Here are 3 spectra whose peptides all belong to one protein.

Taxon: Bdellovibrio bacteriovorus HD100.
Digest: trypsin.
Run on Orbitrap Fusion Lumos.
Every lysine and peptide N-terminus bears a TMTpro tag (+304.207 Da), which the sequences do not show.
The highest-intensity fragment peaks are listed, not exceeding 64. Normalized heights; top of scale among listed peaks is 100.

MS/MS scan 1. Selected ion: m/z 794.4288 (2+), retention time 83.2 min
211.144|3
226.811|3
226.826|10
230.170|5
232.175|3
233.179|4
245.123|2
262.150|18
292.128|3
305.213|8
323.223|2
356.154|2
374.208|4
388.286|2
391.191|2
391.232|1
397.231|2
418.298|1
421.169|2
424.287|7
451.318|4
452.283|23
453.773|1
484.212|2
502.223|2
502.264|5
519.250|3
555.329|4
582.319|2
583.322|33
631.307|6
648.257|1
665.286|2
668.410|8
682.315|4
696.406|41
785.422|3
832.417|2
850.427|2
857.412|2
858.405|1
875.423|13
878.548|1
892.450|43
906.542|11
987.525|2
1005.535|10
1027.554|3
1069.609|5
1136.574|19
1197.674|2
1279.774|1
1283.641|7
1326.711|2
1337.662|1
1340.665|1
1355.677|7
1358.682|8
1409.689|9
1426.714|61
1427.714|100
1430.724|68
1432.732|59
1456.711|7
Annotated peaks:
- 262.150: y2+ +SR
- 391.191: y3+ +E
- 519.250: y4+ +Q
- 682.315: y5+ +Y
- 892.450: y7+ +PL
- 1005.535: y8+ +I
- 1136.574: y9+ +M
- 452.283: b1+ +F
- 583.322: b2+ +M
- 696.406: b3+ +I
- 906.542: b5+ +PL
- 1069.609: b6+ +Y
- 1197.674: b7+ +Q
- 1326.711: b8+ +E
- 245.123: y2-NH3+
- 502.223: y4-NH3+
- 665.286: y5-NH3+
- 875.423: y7-NH3+
- 987.525: y8-H2O+
- 424.287: a1+
- 555.329: a2+
- 668.410: a3+
- 878.548: a5+
- 785.422: parent-H2O++
- 374.208: int(PLY)
- 421.169: int(YQE)
- 502.264: int(PLYQ)
- 631.307: int(PLYQE)
- 305.213: tag ion
Top hit: FMIPLYQESR (prob. 0.99)

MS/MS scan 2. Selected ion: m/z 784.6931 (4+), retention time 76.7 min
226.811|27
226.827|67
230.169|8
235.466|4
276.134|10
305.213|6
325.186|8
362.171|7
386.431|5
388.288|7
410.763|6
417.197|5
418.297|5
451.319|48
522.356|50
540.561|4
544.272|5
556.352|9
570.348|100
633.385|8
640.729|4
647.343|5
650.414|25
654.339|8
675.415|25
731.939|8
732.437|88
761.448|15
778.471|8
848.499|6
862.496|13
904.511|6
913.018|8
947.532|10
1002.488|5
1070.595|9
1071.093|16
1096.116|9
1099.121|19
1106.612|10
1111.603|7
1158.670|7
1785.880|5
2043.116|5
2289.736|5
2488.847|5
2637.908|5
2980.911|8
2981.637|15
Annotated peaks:
- 451.319: y1+ +K
- 522.356: y2+ +A
- 650.414: y3+ +Q
- 778.471: y4+ +Q
- 1111.603: y7+ +DAF
- 570.348: b5++
- 675.415: b7++ +PL
- 732.437: b8++ +N
- 862.496: b10++ +PY
- 913.018: b11++ +T
- 1070.595: b14++ +SID
- 633.385: y3-NH3+
- 761.448: y4-NH3+
- 904.511: b11-NH3++
- 947.532: b12-H2O++
- 276.134: int(FQ)
- 325.186: int(PLN)
- 362.171: int(PYT)
- 417.197: int(TSID)
- 305.213: tag ion
- 1071.093: b14++ iso1
Top hit: SDTVKPLNPYTSIDAFQQAK (prob. 0.99)

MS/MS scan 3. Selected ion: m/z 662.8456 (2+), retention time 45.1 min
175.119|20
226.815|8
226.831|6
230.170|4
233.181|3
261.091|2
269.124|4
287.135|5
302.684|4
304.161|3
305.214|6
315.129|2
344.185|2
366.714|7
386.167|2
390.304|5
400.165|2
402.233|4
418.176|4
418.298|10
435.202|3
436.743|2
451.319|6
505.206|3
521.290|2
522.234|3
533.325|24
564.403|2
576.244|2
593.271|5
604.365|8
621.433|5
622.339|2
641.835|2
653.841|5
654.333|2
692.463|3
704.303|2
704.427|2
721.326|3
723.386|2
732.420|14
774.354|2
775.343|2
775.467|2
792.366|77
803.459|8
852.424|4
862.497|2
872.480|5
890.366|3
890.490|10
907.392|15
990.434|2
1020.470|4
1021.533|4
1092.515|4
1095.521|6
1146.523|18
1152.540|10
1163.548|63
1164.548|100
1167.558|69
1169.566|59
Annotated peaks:
- 175.119: y1+ +R
- 304.161: y2+ +E
- 435.202: y3+ +M
- 522.234: y4+ +S
- 593.271: y5+ +A
- 721.326: y6+ +Q
- 792.366: y7+ +A
- 907.392: y8+ +D
- 418.298: b1+ +L
- 533.325: b2+ +D
- 604.365: b3+ +A
- 732.420: b4+ +Q
- 803.459: b5+ +A
- 890.490: b6+ +S
- 1021.533: b7+ +M
- 287.135: y2-NH3+
- 418.176: y3-NH3+
- 505.206: y4-NH3+
- 576.244: y5-NH3+
- 704.303: y6-NH3+
- 774.354: y7-H2O+
- 775.343: y7-NH3+
- 890.366: y8-NH3+
- 872.480: b6-H2O+
- 390.304: a1+
- 704.427: a4+
- 775.467: a5+
- 862.497: a6+
- 653.841: parent-H2O++
- 654.333: parent-NH3++
- 315.129: int(DAQ)
- 386.167: int(DAQA)
- 305.214: tag ion
Top hit: LDAQASMER (prob. 0.99)
Further peaks fit a co-eluting peptide: SETTETQNTAGLK (3+, m/z 663.36): y1+ 451.319, b2+ 521.290, y2+ 564.403, b3+ 622.339, y4+ 692.463, b4+ 723.386, b5+ 852.424

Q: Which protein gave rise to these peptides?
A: Glycerol-3-phosphate dehydrogenase (glpD, Q6MR87).

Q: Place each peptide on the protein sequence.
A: FMIPLYQESR (104-113), LDAQASMER (141-149), SDTVKPLNPYTSIDAFQQAK (406-425).

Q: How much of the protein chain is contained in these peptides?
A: covered=39; length=544 residues; coverage=7%